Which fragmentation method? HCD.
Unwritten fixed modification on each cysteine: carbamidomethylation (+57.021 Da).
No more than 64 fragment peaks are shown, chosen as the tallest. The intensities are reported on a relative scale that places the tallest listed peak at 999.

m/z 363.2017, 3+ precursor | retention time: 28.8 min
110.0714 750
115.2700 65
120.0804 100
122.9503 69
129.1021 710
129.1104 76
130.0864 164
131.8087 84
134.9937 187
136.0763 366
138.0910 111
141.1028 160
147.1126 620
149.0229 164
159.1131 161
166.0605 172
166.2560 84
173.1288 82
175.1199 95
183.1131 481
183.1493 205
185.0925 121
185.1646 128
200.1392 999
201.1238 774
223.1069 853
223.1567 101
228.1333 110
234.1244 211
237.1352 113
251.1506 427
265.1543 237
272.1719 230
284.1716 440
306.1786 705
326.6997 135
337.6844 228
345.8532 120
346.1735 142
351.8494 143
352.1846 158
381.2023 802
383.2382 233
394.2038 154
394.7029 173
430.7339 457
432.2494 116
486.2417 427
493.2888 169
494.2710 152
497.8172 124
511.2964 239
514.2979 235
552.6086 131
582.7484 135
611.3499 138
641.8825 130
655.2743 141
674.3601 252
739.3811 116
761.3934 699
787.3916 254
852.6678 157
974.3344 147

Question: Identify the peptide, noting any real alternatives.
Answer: NLVSYQVHK (prob. 99%)

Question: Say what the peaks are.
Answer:
110.0714 immonium H
129.1021 y_1-H2O
130.0864 y_1-NH3
136.0763 immonium Y
147.1126 y_1
200.1392 a_2
228.1333 b_2
237.1352 internal-VH
284.1716 y_2
337.6844 y_5++
381.2023 y_6++
383.2382 y_3
430.7339 y_7++
493.2888 y_4-H2O
494.2710 y_4-NH3
511.2964 y_4
674.3601 y_5
761.3934 y_6
787.3916 b_7-NH3

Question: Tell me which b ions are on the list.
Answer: b2.